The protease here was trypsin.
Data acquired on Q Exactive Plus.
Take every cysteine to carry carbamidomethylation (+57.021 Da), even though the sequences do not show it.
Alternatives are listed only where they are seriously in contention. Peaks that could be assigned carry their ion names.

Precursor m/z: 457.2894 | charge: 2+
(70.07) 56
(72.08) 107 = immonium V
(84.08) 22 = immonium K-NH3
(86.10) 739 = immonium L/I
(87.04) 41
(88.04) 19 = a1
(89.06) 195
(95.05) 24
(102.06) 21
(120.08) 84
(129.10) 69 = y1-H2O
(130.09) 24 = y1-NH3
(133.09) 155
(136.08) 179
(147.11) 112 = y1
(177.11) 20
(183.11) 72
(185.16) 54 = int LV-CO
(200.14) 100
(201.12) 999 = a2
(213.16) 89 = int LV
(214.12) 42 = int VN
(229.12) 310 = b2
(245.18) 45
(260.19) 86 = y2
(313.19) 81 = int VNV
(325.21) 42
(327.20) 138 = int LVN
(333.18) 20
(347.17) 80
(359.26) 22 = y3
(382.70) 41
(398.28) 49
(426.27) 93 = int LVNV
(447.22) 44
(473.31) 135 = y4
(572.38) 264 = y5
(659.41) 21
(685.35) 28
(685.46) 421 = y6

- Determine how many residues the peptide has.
  Number of residues: 8.

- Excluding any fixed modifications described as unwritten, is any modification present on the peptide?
  None to report.

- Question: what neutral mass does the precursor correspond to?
  912.564 Da, where the mass equals 2 times (m/z − 1.00728).

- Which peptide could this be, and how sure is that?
  DLLVNVLK (99%)

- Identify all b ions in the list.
  b2.

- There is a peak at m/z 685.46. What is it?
  The peak at m/z 685.46 is y6: the last 6 residues (LVNVLK), charge 1+.

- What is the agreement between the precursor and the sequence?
  Expected m/z 457.2895; deviation -0.2 ppm.